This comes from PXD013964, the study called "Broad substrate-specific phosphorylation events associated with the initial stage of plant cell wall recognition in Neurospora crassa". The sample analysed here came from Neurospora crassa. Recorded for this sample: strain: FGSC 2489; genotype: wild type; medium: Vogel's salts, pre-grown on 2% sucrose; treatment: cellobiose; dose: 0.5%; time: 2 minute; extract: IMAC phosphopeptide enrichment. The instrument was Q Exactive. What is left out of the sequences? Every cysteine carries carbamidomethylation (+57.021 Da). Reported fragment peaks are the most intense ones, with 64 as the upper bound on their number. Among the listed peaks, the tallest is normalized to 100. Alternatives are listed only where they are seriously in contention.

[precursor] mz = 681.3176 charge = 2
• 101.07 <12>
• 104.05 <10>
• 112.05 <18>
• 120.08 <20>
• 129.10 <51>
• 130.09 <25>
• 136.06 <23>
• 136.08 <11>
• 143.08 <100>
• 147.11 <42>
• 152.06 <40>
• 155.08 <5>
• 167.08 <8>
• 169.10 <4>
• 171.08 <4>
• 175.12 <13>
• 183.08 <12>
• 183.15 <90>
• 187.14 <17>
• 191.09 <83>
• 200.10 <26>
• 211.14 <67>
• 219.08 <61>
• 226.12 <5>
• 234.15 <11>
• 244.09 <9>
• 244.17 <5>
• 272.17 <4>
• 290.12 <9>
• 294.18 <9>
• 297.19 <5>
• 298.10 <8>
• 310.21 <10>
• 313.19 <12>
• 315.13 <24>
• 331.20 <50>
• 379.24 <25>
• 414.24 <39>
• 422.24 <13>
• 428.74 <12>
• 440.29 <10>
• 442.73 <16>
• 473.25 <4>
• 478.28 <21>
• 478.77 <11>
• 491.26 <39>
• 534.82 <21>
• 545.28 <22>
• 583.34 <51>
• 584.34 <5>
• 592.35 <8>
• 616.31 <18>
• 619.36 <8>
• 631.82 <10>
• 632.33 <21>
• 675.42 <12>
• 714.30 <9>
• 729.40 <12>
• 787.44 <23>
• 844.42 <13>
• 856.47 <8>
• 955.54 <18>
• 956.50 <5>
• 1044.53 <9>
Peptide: PLVS(+79.97)PAKS(+79.97)AGFK
Probability: 99%
Mods: phosphorylation on S4 and phosphorylation on S8; Formula: C56H94N14O21P2; Calculated mass: 1360.6193 Da
Peaks accounted for: {"a2": 183.15, "b2": 211.14, "y1-18": 129.10, "y1": 147.11, "y5-98": 491.26, "y1-17": 130.09, "b4-98": 379.24, "y8-98": 787.44, "precursor-98^2": 632.33, "Imm-F": 120.08, "y4": 422.24, "b7-98": 675.42, "b3": 310.21, "y2": 294.18, "y6-98": 619.36, "int(PAK)": 297.19}